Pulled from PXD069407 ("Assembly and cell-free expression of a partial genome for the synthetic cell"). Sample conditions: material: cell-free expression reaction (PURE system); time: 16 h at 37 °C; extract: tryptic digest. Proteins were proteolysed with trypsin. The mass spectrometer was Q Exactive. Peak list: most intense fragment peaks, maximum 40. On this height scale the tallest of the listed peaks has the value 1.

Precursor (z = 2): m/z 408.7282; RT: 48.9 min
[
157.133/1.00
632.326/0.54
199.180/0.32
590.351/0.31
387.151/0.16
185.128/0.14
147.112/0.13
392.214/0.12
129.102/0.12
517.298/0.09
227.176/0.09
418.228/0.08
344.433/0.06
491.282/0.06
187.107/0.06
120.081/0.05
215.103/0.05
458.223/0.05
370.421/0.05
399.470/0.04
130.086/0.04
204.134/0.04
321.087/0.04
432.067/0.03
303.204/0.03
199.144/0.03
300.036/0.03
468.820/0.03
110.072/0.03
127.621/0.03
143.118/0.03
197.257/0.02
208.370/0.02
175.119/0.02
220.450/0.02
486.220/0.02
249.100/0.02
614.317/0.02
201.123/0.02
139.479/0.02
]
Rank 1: AIDVN[Deamidated]GVK (firm, 98%)
PTMs: deamidation on N5; Precursor error: +3.6 ppm; Share of listed intensity explained: 60%; Bond coverage: 5 of 7; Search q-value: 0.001; Protein match: Alanine--tRNA ligase (alaS, Q8X3W8); Protein positions: 765-772; Neutral mass: 815.442 Da; Order not fixed by the main ion series: A1-I2, G6-V7
Annotation:
m/z 129.102: y1-H2O
m/z 130.086: y1-NH3
m/z 147.112: y1
m/z 157.133: a2
m/z 185.128: b2
m/z 187.107: internal DV-CO
m/z 215.103: internal DV
m/z 303.204: y3
m/z 387.151: internal DVN[Deamidated]G
m/z 418.228: y4
m/z 517.298: y5
m/z 614.317: y6-H2O
m/z 632.326: y6